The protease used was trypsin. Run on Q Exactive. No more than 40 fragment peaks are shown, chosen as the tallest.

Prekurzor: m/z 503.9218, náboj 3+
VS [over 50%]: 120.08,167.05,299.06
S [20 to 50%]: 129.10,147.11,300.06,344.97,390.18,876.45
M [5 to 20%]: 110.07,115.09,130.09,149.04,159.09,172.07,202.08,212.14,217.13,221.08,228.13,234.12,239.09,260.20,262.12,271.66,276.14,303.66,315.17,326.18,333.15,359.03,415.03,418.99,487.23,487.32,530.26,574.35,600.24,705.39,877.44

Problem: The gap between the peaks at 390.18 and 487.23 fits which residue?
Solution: A residue mass of 97.05, that of proline (P), matches the observed gap of 97.05.

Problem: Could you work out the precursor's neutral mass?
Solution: 1508.744 Da, obtained as 3 × (m/z − 1.00728).

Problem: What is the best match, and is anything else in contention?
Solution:
  M[+15.9949]KNPFGNMSNILK (secure, 99%)

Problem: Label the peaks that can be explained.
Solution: 120.08 -> immonium F | 129.10 -> y1-H2O | 130.09 -> y1-NH3 | 147.11 -> y1 | 212.14 -> b2-CH4SO | 260.20 -> y2 | 276.14 -> b2 | 315.17 -> int SNI | 326.18 -> b3-CH4SO | 390.18 -> b3 | 487.23 -> b4 | 487.32 -> y4 | 574.35 -> y5 | 705.39 -> y6 | 876.45 -> y8